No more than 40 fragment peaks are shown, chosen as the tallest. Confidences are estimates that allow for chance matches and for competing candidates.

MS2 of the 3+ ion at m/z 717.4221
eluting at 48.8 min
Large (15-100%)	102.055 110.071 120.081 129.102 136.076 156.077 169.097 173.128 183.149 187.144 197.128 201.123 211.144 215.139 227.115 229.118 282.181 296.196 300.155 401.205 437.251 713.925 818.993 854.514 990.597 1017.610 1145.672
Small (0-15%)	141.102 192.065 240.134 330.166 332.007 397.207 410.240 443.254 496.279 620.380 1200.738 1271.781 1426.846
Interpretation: LTVEAPLPALGAPEKLIPIAH
Certainty: 90%
Molecular formula: C101H168N24O27; Explained intensity: 76%; Bonds covered: 9 of 20; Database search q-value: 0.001; Order not shown by the fragments: L1-T2, V3-E4, P6-L7, P8-L10, G11-A12, P13-I17, P18-I19
Annotated peaks: 713.925 is y14++; 437.251 is y4; 156.077 is y1; 215.139 is b2; 197.128 is b2-H2O; 818.993 is y16++; 296.196 is b3-H2O; 110.071 is imm H; 187.144 is a2; 201.123 is int TV; 229.118 is int VE; 227.115 is y2; 183.149 is int PL-CO; 1017.610 is y9; 282.181 is int APL; 211.144 is int PL; 173.128 is int TV-CO; 169.097 is int AP; 854.514 is y17++; 102.055 is imm E; 300.155 is int VEA; 1145.672 is y11; 401.205 is int TVEA; 1426.846 is y14; 330.166 is int TVE; 397.207 is int VEAP; 410.240 is int PALGA; 443.254 is b4; 141.102 is int AP-CO; 496.279 is b5-H2O

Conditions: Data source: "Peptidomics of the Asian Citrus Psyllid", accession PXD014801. Organism(s): Diaphorina citri. Peptides analyzed as is, no protease digest. Instrument for these spectra: Orbitrap Fusion Lumos.